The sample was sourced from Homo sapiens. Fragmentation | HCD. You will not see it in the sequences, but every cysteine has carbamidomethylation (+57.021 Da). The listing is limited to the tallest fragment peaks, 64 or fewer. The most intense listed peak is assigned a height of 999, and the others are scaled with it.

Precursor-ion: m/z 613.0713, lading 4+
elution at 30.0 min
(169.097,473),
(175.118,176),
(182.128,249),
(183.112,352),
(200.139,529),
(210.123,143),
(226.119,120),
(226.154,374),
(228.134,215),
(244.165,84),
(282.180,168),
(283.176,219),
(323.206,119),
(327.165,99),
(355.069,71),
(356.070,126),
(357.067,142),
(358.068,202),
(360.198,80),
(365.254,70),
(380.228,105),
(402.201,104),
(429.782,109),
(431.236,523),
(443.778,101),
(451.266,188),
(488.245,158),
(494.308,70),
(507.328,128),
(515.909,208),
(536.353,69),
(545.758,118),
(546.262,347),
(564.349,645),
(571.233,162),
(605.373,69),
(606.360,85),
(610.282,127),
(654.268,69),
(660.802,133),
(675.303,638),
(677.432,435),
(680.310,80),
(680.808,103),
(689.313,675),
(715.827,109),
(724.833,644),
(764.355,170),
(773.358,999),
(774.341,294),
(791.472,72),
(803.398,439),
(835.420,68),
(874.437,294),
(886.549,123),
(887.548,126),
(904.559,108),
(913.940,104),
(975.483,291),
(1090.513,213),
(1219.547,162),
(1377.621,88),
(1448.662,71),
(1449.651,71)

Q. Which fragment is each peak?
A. 175.118 [y1+ +R] | 360.198 [y3+ +AN] | 431.236 [y4+ +A] | 546.262 [y5+ +D] | 675.303 [y6+ +E] | 803.398 [y7+ +K] | 402.201 [y7++] | 874.437 [y8+ +A] | 975.483 [y9+ +T] | 488.245 [y9++] | 1090.513 [y10+ +D] | 545.758 [y10++] | 1219.547 [y11+ +E] | 610.282 [y11++] | 660.802 [y12++ +T] | 1377.621 [y13+ +G] | 689.313 [y13++] | 1448.662 [y14+ +A] | 724.833 [y14++] | 773.358 [y15++ +P] | 515.909 [y15+++] | 913.940 [y18++ +PAL] | 228.134 [b2+ +QV] | 791.472 [b8+] | 904.559 [b9+ +L] | 680.310 [y13-H2O++] | 715.827 [y14-H2O++] | 764.355 [y15-H2O++] | 210.123 [b2-H2O+] | 323.206 [b3-H2O+] | 380.228 [b4-H2O+] | 605.373 [b6-H2O+] | 606.360 [b6-NH3+] | 886.549 [b9-H2O+] | 443.778 [b9-H2O++] | 200.139 [a2+] | 169.097 [int PA] | 226.119 [int PAG] | 226.154 [int PK] | 282.180 [int PAL] | 283.176 [int GPK] | 327.165 [int PAGT] | 507.328 [int PKPAL] | 571.233 [int PAGTED] | 680.808 [y13-H2O++ 13C] | 887.548 [b9-H2O+ 13C]

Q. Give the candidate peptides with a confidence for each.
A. QVLGPKPALPAGTEDTAKEDAANR, probability 99%